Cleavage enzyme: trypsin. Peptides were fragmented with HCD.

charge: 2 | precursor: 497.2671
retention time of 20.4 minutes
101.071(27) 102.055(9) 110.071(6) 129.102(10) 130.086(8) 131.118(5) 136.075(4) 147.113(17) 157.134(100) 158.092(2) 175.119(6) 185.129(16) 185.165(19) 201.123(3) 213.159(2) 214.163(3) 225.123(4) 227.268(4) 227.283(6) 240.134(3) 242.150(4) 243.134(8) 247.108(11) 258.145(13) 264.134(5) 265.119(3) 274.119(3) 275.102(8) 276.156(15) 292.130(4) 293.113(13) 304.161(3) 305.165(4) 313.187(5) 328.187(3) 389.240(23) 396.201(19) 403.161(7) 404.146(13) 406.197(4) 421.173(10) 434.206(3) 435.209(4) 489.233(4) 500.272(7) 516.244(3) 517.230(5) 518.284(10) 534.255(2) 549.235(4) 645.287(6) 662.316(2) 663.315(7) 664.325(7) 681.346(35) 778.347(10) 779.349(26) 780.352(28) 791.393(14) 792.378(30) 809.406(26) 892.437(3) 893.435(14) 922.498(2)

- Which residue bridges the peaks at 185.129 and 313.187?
  Gap: 128.058 | Match: glutamine (Q) | Residue mass: 128.059

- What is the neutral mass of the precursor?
  Computed: 992.520 Da. Method: (m/z − 1.00728) × 2.

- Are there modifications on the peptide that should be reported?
  The answer is no.

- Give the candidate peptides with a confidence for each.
  ALQYELEK
Assignment confidence: near certain

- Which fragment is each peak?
  157.13: a2; 681.35: y5; 792.38: y6-NH3; 101.07: Q immonium; 809.41: y6; 389.24: y3; 396.20: y6-H2O²⁺; 147.11: y1; 185.13: b2; 276.16: y2; 791.39: y6-H2O; 258.15: y2-H2O; 293.11: YE internal; 518.28: y4; 421.17: QYE internal; 129.10: y1-H2O; 102.06: E immonium; 243.13: EL internal; 275.10: YE-H2O internal; 130.09: y1-NH3; 664.33: y5-NH3; 403.16: QYE-H2O internal; 500.27: y4-H2O; 313.19: b3; 264.13: QY-CO internal; 406.20: YEL internal; 242.15: LQ internal; 225.12: EL-H2O internal; 136.08: Y immonium; 292.13: QY internal; 265.12: YE-CO internal; 534.26: LQYE internal

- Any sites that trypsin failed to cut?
  No site was missed.